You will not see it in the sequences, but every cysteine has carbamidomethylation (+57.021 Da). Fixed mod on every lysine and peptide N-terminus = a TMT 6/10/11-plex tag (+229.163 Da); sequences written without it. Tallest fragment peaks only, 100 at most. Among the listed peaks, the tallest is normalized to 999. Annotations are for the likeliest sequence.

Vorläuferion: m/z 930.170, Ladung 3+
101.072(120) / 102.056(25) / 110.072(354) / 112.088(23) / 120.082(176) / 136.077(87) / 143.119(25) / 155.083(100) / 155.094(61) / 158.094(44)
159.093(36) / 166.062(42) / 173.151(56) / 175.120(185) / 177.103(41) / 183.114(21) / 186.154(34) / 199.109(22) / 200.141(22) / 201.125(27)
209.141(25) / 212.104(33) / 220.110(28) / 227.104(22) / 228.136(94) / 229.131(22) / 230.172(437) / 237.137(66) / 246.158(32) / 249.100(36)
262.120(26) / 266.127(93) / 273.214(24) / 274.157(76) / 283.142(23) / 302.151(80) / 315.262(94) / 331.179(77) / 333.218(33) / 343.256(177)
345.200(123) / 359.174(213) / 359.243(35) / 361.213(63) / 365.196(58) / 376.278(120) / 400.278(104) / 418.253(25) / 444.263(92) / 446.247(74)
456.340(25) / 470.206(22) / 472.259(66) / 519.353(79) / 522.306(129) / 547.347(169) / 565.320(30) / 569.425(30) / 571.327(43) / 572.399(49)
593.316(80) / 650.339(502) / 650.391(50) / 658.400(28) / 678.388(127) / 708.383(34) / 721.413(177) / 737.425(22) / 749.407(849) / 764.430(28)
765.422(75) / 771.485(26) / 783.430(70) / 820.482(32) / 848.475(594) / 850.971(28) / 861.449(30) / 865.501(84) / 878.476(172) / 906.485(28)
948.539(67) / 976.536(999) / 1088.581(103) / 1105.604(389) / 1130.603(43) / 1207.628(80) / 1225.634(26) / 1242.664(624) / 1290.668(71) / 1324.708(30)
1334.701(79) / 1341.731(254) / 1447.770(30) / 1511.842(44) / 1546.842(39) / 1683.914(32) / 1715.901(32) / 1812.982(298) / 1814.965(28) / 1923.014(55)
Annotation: 101.072 [imm(Q)], 102.056 [imm(E)], 110.072 [imm(H)], 112.088 [imm(R-NH3)], 120.082 [imm(F)], 136.077 [imm(Y)], 155.083 [internal PG], 158.094 [y1-NH3], 175.120 [y1], 200.141 [internal VQ-CO], 209.141 [internal VH-CO], 228.136 [internal VQ], 229.131 [y2-NH3], 230.172 [tag ion], 237.137 [internal VH], 246.158 [y2], 262.120 [internal GFG], 266.127 [internal HQ], 283.142 [internal QPG], 302.151 [internal PGF], 345.200 [b1], 359.174 [internal PGFG], 359.243 [y3], 365.196 [internal VHQ], 418.253 [a2], 446.247 [b2], 472.259 [internal PGFGI], 522.306 [y4], 565.320 [a3], 571.327 [internal PGFGIV], 593.316 [b3], 650.339 [b4], 721.413 [a5], 749.407 [b5], 764.430 [y6], 820.482 [a6], 848.475 [b6], 861.449 [y7-NH3], 878.476 [y7], 906.485 [b15^2+], 948.539 [a7], 976.536 [b7], 1088.581 [y9-NH3], 1105.604 [y9], 1130.603 [b9], 1225.634 [y10-NH3], 1242.664 [y10], 1324.708 [y11-NH3], 1334.701 [b11], 1341.731 [y11], 1511.842 [y13], 1546.842 [b13], 1683.914 [b14], 1812.982 [y16], 1923.014 [y17-H2O]
Call: DTFGVVQPGFGIVHQVNLEYLAR, 99%
PTMs: only the fixed ones
Chemical formula: C126[13C]4H199N32[15N]O35
Explained intensity: 77%
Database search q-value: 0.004
Protein match: Aconitate hydratase (acnA, Q0K8F1)
Protein positions: 169-191
Neutral mass: 2787.488 Da

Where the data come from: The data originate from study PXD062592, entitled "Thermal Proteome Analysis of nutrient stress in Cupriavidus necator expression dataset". The sample is from Cupriavidus necator H16. Experimental condition: strain: H16; material: cells. Cleaved with trypsin. Instrument: Q Exactive. The software merged each recognised isotope cluster into one peak at charge 1.